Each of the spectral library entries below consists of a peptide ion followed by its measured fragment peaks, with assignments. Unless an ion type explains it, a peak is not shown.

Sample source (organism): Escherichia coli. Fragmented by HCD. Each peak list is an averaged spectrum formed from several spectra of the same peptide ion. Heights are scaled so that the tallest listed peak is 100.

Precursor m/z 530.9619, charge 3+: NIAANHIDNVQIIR
110.072 26 imm H
175.119 25 y1
200.139 100 a2
228.134 14 b2
288.203 10 y2
323.146 6 internal ANH
394.183 14 internal AANH
401.286 10 y3
529.345 17 y4
554.316 6 y9++
628.414 4 y5
673.862 4 y12-NH3++
682.380 14 y12++
742.456 13 y6
857.483 39 y7
970.567 24 y8
1107.626 4 y9
P(correct): 99%

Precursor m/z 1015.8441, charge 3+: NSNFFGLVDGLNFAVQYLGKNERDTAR
234.123 15 internal NF-CO
262.118 12 internal NF
288.130 7 a3
298.114 10 b3-H2O
299.098 13 b3-NH3
316.125 42 b3
347.204 33 y3
349.151 9 internal SNF
409.187 7 internal NFF
435.198 14 a4
445.181 6 b4-H2O
446.166 10 b4-NH3
463.193 45 b4
593.235 7 b5-NH3
610.260 7 b5
618.333 6 y5
725.874 5 y12++
747.377 7 y6
763.341 10 b7-NH3
775.408 4 y13++
780.365 7 b7
810.926 6 y14++
862.408 9 b8-NH3
884.461 7 y15++
941.480 14 y16++
998.023 6 y17++
1018.025 9 y18-NH3++
1026.538 82 y18++
1075.537 10 y19-NH3++
1084.049 68 y19++
1125.074 9 y20-NH3++
1133.584 68 y20++
1190.125 22 y21++
1209.641 6 y22-H2O++
1210.127 13 y22-NH3++
1218.641 100 y22++
1292.176 70 y23++
1365.706 22 y24++
P(correct): 99%

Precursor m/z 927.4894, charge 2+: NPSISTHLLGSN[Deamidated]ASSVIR
175.119 36 y1
184.108 9 a2
195.076 7 b2-NH3
212.103 45 b2
251.150 8 internal HL
271.176 4 y2-NH3
281.124 54 b3-H2O
282.106 5 b3-NH3
288.203 7 y2
299.135 16 b3
326.145 5 internal STH
394.208 31 b4-H2O
412.219 8 b4
474.303 5 y4
481.241 7 b5-H2O
499.251 10 b5
561.337 9 y5
582.288 14 b6-H2O
627.844 9 y12++
632.372 90 y6
678.367 4 y13++
709.363 11 a7
719.347 15 b7-H2O
720.341 8 b7-H2O isotope
721.883 10 y14++
729.389 7 y7-H2O
737.357 26 b7
747.399 27 y7
778.426 11 y15++
812.936 8 y16-H2O++
821.942 20 y16++
822.444 25 a8
832.433 7 b8-H2O
833.422 6 b8-NH3
834.430 21 y8
850.442 42 b8
870.468 26 y17++
891.453 100 y9
918.485 30 prec-H2O++
918.980 53 prec-NH3++
945.514 4 b9-H2O
946.504 5 b9-NH3
963.526 33 b9
1004.537 95 y10
1020.547 7 b10
1107.578 6 b11
1117.621 61 y11
1222.606 15 b12
1254.680 48 y12
1355.729 26 y13
1442.760 68 y14
1555.845 13 y15
1642.879 8 y16
P(correct): 99%

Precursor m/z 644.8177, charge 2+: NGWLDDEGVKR
102.055 7 imm E
112.087 4 imm R-NH3
144.077 6 a2
158.092 6 y1-NH3
159.092 100 imm W
172.072 14 b2
175.119 48 y1
244.108 8 internal GW
303.214 6 y2
330.154 6 a3
341.123 12 b3-NH3
358.150 50 b3
459.305 12 y4
466.243 10 y8++
550.773 7 y9-NH3++
559.287 12 y9++
587.796 14 y10++
588.352 20 y5
636.310 17 prec-NH3++
703.374 24 y6
800.386 7 y7-H2O
801.380 6 y7-NH3
818.400 62 y7
914.466 11 y8-NH3
931.483 84 y8
1117.562 9 y9
P(correct): 99%